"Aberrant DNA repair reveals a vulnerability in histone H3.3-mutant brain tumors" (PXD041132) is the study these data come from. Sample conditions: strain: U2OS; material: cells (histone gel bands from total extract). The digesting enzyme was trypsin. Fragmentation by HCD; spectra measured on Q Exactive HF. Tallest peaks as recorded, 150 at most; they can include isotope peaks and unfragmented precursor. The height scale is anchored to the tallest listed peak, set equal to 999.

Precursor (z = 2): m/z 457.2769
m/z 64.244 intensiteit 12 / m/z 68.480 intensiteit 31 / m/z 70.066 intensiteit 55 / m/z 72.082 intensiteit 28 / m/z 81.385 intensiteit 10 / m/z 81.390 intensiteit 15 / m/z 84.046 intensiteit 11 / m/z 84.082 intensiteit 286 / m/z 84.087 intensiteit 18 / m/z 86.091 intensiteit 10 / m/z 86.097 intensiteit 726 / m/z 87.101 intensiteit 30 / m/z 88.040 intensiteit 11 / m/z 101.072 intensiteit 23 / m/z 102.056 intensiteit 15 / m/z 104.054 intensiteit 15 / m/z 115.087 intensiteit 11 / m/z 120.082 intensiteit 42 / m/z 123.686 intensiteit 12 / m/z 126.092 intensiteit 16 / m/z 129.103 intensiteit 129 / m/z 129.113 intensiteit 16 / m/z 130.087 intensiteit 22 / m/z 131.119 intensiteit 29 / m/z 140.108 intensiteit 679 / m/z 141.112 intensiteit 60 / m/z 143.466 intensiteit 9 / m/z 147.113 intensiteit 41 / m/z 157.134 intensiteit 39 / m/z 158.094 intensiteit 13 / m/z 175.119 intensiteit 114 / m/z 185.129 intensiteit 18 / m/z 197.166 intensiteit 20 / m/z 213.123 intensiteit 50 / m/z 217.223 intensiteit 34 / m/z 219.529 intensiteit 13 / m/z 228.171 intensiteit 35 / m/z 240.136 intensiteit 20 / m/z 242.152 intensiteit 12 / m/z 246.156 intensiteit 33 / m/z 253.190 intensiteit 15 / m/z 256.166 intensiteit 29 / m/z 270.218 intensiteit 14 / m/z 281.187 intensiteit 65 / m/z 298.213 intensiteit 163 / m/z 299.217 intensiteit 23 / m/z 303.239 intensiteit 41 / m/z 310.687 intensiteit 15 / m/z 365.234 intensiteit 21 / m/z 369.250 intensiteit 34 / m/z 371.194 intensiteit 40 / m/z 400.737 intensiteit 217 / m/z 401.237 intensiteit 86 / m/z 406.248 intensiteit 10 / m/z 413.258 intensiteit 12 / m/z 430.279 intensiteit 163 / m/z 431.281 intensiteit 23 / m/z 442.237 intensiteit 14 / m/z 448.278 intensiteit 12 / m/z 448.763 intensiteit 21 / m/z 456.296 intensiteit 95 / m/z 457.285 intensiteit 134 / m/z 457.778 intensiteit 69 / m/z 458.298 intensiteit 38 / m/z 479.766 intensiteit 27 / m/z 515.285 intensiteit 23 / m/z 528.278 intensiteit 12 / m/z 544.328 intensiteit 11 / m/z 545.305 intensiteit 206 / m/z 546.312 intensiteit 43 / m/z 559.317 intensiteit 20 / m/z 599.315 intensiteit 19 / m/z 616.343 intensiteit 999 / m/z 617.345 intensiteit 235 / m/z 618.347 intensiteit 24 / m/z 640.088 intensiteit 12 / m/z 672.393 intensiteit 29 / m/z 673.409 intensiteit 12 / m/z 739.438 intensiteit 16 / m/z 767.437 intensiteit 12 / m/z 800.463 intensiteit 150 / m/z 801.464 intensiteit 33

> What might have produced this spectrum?
LK[+56.0262]ADK[+56.0262]AR - strong, 90%

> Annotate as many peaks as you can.
86.097,L/I immonium
87.101,L/I immonium isotope
88.040,D immonium
129.113,R immonium
158.094,y1-NH3
175.119,y1
228.171,int. K[+56.0262]A-CO
246.156,y2
256.166,int. K[+56.0262]A
270.218,a2
281.187,b2-NH3
298.213,b2
299.217,b2 isotope
369.250,b3
371.194,int. K[+56.0262]AD
400.737,y6^2+
401.237,y6^2+ isotope
430.279,y3
431.281,y3 isotope
448.763,precursor-NH3^2+
528.278,y4-NH3
545.305,y4
546.312,y4 isotope
599.315,y5-NH3
616.343,y5
617.345,y5 isotope
618.347,y5 2nd isotope
739.438,b6
800.463,y6
801.464,y6 isotope

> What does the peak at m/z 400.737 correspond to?
Ion: y6^2+. m/z: 400.737. Corresponds to the last 6 residues (KADKAR), charge 2+.

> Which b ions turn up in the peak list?
b2, b3 and b6.

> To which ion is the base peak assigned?
m/z 616.343: y5, the last 5 residues (ADKAR), charge 1+.

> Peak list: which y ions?
y1, y2, y3, y4, y5 and y6.